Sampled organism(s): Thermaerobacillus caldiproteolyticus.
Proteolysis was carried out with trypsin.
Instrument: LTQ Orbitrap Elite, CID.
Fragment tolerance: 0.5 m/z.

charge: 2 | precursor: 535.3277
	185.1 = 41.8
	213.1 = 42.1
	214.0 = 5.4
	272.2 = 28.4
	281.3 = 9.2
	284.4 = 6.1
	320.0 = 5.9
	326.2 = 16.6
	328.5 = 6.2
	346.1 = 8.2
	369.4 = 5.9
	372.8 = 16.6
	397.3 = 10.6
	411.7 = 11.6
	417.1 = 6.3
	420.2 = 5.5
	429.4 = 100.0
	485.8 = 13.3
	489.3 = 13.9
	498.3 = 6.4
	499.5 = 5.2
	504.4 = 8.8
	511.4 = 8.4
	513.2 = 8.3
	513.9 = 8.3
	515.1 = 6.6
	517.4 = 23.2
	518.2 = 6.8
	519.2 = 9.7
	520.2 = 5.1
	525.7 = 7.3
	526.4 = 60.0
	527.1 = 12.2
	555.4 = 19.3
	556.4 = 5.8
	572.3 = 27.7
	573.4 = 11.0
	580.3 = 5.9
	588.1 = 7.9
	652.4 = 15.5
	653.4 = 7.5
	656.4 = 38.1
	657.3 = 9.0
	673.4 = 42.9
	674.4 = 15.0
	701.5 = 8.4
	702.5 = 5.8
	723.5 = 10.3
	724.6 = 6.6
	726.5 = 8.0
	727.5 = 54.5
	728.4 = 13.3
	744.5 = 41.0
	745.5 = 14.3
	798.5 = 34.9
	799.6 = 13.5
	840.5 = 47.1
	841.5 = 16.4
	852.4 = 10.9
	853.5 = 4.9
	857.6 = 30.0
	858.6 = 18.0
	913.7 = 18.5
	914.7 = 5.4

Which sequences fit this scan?
1. VIIATGSRPR (firm)

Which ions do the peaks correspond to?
{"272.2": "y2", "572.3": "y5", "673.4": "y6", "744.5": "y7", "372.8": "y7^2", "857.6": "y8", "429.4": "y8^2", "485.8": "y9^2", "213.1": "b2", "326.2": "b3", "397.3": "b4", "555.4": "b6", "798.5": "b8", "726.5": "y7-H2O", "727.5": "y7-NH3", "840.5": "y8-NH3", "185.1": "a2", "369.4": "a4", "526.4": "p-H2O^2", "556.4": "b6+i", "573.4": "y5+i", "674.4": "y6+i", "728.4": "y7-NH3+i", "745.5": "y7+i", "799.6": "b8+i", "841.5": "y8-NH3+i", "858.6": "y8+i"}